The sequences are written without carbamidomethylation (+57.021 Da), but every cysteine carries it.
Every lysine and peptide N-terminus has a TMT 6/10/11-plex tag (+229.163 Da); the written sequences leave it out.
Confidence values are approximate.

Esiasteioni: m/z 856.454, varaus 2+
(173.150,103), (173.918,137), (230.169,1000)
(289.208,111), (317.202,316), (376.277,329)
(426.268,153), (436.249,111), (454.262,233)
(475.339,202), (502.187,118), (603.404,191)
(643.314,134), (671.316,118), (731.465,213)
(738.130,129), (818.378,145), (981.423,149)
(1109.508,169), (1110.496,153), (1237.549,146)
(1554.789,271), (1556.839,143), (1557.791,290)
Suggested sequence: SHGCFYQQVK
P(correct): 0.99
Mods: only the fixed ones; Chemical formula: C71[13C]8H120N18[15N]2O20S; Matched intensity: 70%; Backbone bonds with an ion: 8 of 9; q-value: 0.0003; From protein: Alpha-2-macroglobulin (A2M, P01023); Species: Homo sapiens; Specificity: one end was not made by the enzyme; Order not fixed by the main ion series: G3-C4
Fragment annotation:
m/z 376.277: y1
m/z 475.339: y2
m/z 603.404: y3
m/z 731.465: y4
m/z 317.202: b1
m/z 454.262: b2
m/z 671.316: b4
m/z 818.378: b5
m/z 1109.508: b7
m/z 1237.549: b8
m/z 436.249: b2-H2O
m/z 289.208: a1
m/z 426.268: a2
m/z 502.187: internal HGCF
m/z 230.169: tag ion

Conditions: The biological source of the sample is Homo sapiens. Experimental condition: material: vitreous humor. Digest: trypsin. Spectra from Orbitrap Exploris 480, fragmentation method HCD.